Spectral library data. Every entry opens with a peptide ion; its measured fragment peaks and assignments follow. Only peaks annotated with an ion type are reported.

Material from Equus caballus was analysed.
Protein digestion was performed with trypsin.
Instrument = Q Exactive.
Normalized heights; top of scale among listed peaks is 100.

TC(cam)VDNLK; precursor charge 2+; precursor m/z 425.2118
- 129.102/100.0 [y1-H2O]
- 130.086/51.2 [y1-NH3]
- 133.043/38.7 [immonium C(cam)]
- 147.113/99.5 [y1]
- 234.090/22.2 [a2]
- 260.197/39.9 [y2]
- 262.086/54.7 [b2]
- 329.146/75.8 [internal VDN]
- 343.161/5.5 [internal DNL]
- 357.213/14.6 [y3-NH3]
- 374.240/43.3 [y3]
- 375.133/12.0 [internal C(cam)VD]
- 472.243/16.7 [y4-NH3]
- 489.175/16.2 [internal C(cam)VDN]
- 489.267/73.7 [y4]
- 588.335/72.8 [y5]
- 748.364/27.7 [y6]
Probability correct: 0.99

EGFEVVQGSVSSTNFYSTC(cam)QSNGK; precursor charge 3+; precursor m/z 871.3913
- 101.071/8.4 [immonium Q]
- 102.055/11.1 [a1]
- 120.081/100.0 [immonium F]
- 129.102/14.2 [y1-H2O]
- 130.086/4.5 [y1-NH3]
- 133.043/6.2 [immonium C(cam)]
- 136.076/43.2 [immonium Y]
- 147.113/9.0 [y1]
- 169.061/5.0 [b2-H2O]
- 177.102/4.6 [internal GF-CO]
- 187.071/11.7 [b2]
- 187.108/6.1 [y2-NH3]
- 201.123/5.1 [internal EV-CO]
- 204.134/15.0 [y2]
- 205.097/9.7 [internal GF]
- 216.098/6.9 [internal TN]
- 228.134/7.0 [internal VQ]
- 229.118/7.5 [internal EV]
- 234.124/9.0 [internal NF-CO]
- 262.118/4.8 [internal NF]
- 277.118/18.0 [internal FE]
- 289.097/9.2 [internal C(cam)Q]
- 301.150/4.9 [y3-NH3]
- 316.129/15.2 [b3-H2O]
- 318.177/9.9 [y3]
- 331.163/5.2 [internal GSVS]
- 334.140/16.4 [b3]
- 372.188/4.9 [internal VQGS]
- 376.186/5.8 [internal FEV]
- 388.184/6.0 [y4-NH3]
- 405.209/21.0 [y4]
- 433.207/6.3 [internal GFEV]
- 435.186/4.5 [a4]
- 445.171/24.4 [b4-H2O]
- 463.181/16.6 [b4]
- 515.257/5.4 [y5-H2O]
- 516.242/15.5 [y5-NH3]
- 533.268/7.4 [y5]
- 534.253/7.5 [a5]
- 544.241/12.1 [b5-H2O]
- 562.251/15.1 [b5]
- 661.318/5.2 [b6]
- 676.271/5.2 [y6-NH3]
- 693.298/17.0 [y6]
- 794.344/14.3 [y7]
- 864.353/8.1 [y8-NH3]
- 881.376/37.6 [y8]
- 915.417/5.3 [b9-H2O]
- 1044.439/22.9 [y9]
- 1191.506/7.7 [y10]
Probability correct: 0.99

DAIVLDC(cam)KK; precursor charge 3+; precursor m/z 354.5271
- 129.102/100.0 [y1-H2O]
- 130.086/11.8 [y1-NH3]
- 133.043/19.4 [immonium C(cam)]
- 147.113/13.2 [y1]
- 159.076/98.1 [a2]
- 169.061/7.5 [b2-H2O]
- 187.071/18.4 [b2]
- 209.610/4.8 [y3-NH3++]
- 218.123/9.4 [y3++]
- 257.197/3.8 [y2-H2O]
- 275.208/15.4 [y2]
- 300.155/4.0 [b3]
- 328.185/3.4 [internal VLD]
- 332.178/8.8 [y5++]
- 381.712/6.0 [y6++]
- 389.149/9.9 [internal LDC(cam)]
- 404.160/4.5 [internal DC(cam)K]
- 435.238/30.2 [y3]
- 550.265/28.1 [y4]
- 663.349/37.9 [y5]
- 762.418/12.6 [y6]
Probability correct: 0.99

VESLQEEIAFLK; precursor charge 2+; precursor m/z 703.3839
- 101.071/21.5 [immonium Q]
- 102.055/28.1 [immonium E]
- 120.081/31.9 [immonium F]
- 129.102/79.9 [y1-H2O]
- 130.086/20.9 [y1-NH3]
- 147.113/38.7 [y1]
- 199.071/10.3 [internal ES-H2O]
- 201.123/100.0 [a2]
- 215.139/9.0 [internal EI-CO]
- 217.082/11.3 [internal ES]
- 219.113/8.1 [internal AF]
- 229.118/68.9 [b2]
- 241.081/8.5 [internal EE-H2O]
- 242.150/8.3 [internal LQ]
- 243.134/15.5 [internal EI]
- 258.108/10.9 [internal QE]
- 259.092/6.6 [internal EE]
- 260.197/23.7 [y2]
- 298.140/29.8 [b3-H2O]
- 316.150/27.2 [b3]
- 329.182/9.6 [internal SLQ]
- 332.196/6.3 [internal IAF]
- 387.151/14.3 [internal QEE]
- 407.265/25.1 [y3]
- 458.224/7.7 [internal ESLQ]
- 478.302/28.2 [y4]
- 591.387/9.3 [y5]
- 720.429/8.5 [y6]
- 849.472/18.1 [y7]
- 959.516/6.1 [y8-H2O]
- 960.504/12.0 [y8-NH3]
- 977.530/10.1 [y8]
- 1177.645/11.3 [y10]
Probability correct: 0.99

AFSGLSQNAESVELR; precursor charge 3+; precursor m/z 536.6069
- 101.071/11.9 [immonium Q]
- 102.055/21.0 [immonium E]
- 120.081/100.0 [immonium F]
- 158.092/9.0 [y1-NH3]
- 175.119/26.3 [y1]
- 191.118/31.2 [a2]
- 219.113/10.3 [b2]
- 258.145/5.3 [internal SGL]
- 271.177/4.7 [y2-NH3]
- 288.203/21.1 [y2]
- 417.245/10.5 [y3]
- 516.314/6.4 [y4]
- 603.346/26.6 [y5]
- 714.375/5.5 [y6-H2O]
- 732.388/15.8 [y6]
- 803.425/7.7 [y7]
- 917.467/5.6 [y8]
Probability correct: 0.99